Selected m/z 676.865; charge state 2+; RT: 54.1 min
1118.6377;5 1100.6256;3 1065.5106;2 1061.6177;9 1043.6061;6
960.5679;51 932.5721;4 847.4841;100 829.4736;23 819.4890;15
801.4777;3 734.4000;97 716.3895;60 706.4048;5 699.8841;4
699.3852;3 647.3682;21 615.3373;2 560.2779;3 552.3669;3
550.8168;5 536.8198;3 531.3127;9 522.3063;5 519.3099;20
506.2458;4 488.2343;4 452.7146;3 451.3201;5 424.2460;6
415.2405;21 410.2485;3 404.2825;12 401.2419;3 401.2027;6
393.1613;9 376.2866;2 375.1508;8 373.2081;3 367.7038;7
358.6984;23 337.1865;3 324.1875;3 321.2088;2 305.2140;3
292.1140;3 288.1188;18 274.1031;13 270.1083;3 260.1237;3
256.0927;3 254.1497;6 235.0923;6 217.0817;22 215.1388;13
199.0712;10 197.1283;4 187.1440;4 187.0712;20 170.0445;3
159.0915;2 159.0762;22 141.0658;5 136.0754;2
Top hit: [+304.2071]-VDQSILTGES, near certain
PTMs: a TMTpro tag on the N-terminus
Chemical formula: C51[13C]7H98N12[15N]2O22
Calculated mass: 1351.7156 Da
Share of listed intensity explained: 80%
Backbone bonds with an ion: 8 of 9
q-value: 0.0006
Measured neutral mass: 1351.715 Da
Residues the ladder does not order: E9-S10
Fragment matches:
141.0658,int(TG-H2O)
159.0762,int(TG)
187.0712,int(GE)
187.1440,int(LT-CO)
197.1283,int(LT-H2O)
215.1388,int(LT)
217.0817,y2-H2O
235.0923,y2
270.1083,int(TGE-H2O)
274.1031,y3-H2O
288.1188,int(TGE)
292.1140,y3
305.2140,intact tag
375.1508,y4-H2O
376.2866,a1
393.1613,y4
401.2027,int(LTGE)
404.2825,b1
488.2343,y5-H2O
506.2458,y5
519.3099,b2
647.3682,b3
706.4048,a4
716.3895,b4-H2O
734.4000,b4
819.4890,a5
829.4736,b5-H2O
847.4841,b5
932.5721,a6
960.5679,b6
1043.6061,b7-H2O
1061.6177,b7
1100.6256,b8-H2O
1118.6377,b8

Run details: Organism: Mus musculus. Conditions of this sample: extract: streptavidin-enriched biotinylated proteins; fraction: fraction 2. The enzyme used for digestion was trypsin. Peptides were fragmented with HCD.